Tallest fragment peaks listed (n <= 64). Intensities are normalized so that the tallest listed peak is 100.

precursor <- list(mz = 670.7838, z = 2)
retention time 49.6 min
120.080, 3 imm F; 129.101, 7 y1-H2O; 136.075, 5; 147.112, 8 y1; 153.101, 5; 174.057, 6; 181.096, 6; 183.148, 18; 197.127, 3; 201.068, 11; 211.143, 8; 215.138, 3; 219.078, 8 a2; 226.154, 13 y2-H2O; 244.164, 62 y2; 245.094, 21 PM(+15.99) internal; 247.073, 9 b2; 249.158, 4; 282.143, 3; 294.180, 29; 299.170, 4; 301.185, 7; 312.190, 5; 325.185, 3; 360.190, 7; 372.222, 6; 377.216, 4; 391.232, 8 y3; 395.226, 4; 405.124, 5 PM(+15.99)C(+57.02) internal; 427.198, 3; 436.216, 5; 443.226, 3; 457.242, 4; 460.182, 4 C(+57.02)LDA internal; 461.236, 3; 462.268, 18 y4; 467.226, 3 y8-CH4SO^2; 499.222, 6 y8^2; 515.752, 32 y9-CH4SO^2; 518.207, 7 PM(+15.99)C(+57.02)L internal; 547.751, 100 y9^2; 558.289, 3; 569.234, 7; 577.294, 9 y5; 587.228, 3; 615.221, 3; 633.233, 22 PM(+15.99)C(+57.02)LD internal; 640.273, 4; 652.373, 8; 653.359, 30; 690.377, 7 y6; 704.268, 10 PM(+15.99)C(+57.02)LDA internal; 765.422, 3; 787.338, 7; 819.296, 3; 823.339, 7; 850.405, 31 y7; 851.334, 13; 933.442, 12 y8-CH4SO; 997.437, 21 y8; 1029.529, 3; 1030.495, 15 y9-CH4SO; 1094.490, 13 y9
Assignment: MDPM(+15.99)C(+57.02)LDAFPK
Confidence: 99%
Other contenders: none in contention
Elemental formula: C57H89N13O18S3
Calculated mass: 1339.5611 Da
Bond coverage: 9 of 10
Source protein: Glutathione S-transferase class-mu 26 kDa isozyme (P08515)
Taxon: Schistosoma japonicum
Precursor neutral mass: 1339.553 Da
Peptide ends: one end was not made by the enzyme
Order taken from the database: M1-D2

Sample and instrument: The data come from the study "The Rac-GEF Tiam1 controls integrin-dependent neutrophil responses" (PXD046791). The sample was prepared from Mus musculus. The sample: material: neutrophils; treatment: fMLP; bait GST-Rac1-G15A; extract: GST-Rac1-G15A pull-down, high-pH reversed-phase fractions. The digestion used trypsin. Data were collected with HCD fragmentation on Orbitrap Fusion Lumos.